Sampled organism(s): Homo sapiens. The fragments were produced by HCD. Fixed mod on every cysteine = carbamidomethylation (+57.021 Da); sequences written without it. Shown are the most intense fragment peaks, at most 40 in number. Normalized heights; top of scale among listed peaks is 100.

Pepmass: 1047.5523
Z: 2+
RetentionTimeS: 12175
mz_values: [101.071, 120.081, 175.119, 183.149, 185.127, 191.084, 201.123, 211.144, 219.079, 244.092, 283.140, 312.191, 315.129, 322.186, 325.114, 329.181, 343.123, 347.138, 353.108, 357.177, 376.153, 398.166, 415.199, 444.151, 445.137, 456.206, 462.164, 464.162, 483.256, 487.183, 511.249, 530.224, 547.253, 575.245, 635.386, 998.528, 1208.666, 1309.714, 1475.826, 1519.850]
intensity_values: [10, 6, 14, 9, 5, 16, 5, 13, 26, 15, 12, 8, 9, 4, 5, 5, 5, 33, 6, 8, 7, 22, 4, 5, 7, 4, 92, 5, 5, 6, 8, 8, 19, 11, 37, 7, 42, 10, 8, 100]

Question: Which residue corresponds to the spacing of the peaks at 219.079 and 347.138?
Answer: The spacing of 128.059 matches glutamine (Q), whose residue mass is 128.059.

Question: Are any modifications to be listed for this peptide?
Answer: The answer is yes: oxidation on M1.

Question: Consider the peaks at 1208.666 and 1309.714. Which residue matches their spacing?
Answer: A residue mass of 101.048, that of threonine (T), matches the observed gap of 101.048.

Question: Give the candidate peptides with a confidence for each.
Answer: M(+15.99)AQDIPLTPIFTDTVIFR 0.99

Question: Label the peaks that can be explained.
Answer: 1519.85 (y13), 462.16 (b4), 1208.67 (y10), 635.39 (y5), 347.14 (b3), 219.08 (b2), 398.17 (b4-CH4SO), 547.25 (a5), 191.08 (a2), 244.09 (internal-QD), 175.12 (y1), 211.14 (internal-IP), 283.14 (b3-CH4SO), 575.25 (b5), 101.07 (imm(Q)), 1309.71 (y11), 183.15 (internal-IP-CO), 315.13 (internal-AQD), 357.18 (internal-QDI), 511.25 (b5-CH4SO), 312.19 (internal-PLT), 998.53 (y8), 445.14 (b4-NH3), 120.08 (imm(F)), 201.12 (internal-TV), 444.15 (b4-H2O), 322.19 (y2)

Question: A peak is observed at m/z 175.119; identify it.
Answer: You are looking at y1 at m/z 175.119, which corresponds to the last residue (R), charge 1+.

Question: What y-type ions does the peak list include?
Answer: y1, y2, y5, y8, y10, y11 and y13.

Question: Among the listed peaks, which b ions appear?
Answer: b2, b3, b4 and b5.

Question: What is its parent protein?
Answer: Protein-arginine deiminase type-2 (PADI2, Q9Y2J8), residues 276 to 293.